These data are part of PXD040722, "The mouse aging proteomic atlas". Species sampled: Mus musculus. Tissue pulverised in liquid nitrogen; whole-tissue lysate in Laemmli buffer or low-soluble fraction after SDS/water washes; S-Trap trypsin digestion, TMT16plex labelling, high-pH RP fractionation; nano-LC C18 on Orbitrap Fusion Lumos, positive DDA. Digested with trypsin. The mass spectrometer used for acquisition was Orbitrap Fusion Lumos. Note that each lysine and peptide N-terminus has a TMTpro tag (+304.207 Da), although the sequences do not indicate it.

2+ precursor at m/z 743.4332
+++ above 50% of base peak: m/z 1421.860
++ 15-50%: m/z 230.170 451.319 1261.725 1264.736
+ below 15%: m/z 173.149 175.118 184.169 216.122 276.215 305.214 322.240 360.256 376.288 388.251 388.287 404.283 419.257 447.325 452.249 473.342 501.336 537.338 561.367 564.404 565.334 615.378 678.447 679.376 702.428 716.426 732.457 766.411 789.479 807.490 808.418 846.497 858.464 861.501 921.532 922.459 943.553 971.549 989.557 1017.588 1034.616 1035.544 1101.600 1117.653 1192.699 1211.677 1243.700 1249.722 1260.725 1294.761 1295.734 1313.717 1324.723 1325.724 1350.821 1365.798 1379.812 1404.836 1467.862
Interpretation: M(+15.99)INENLK
Estimated probability: 0.99
Modifications: oxidation on M1; Chemical formula: C52[13C]14H114N12[15N]4O19S; Intensity explained: 33%; Backbone bonds with an ion: 6 of 6; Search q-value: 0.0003; Source protein: Aldehyde dehydrogenase, dimeric NADP-preferring (Aldh3a1, P47739); Residues: 36-42
Matched peaks: 305.21 tag ion, 451.32 y1, 452.25 b1, 501.34 b2-64, 537.34 a2, 564.40 y2, 565.33 b2, 615.38 b3-64, 678.45 y3, 679.38 b3, 789.48 y4-18, 807.49 y4, 808.42 b4, 858.46 b5-64, 921.53 y5, 922.46 b5, 971.55 b6-64, 1017.59 y6-17, 1034.62 y6, 1035.54 b6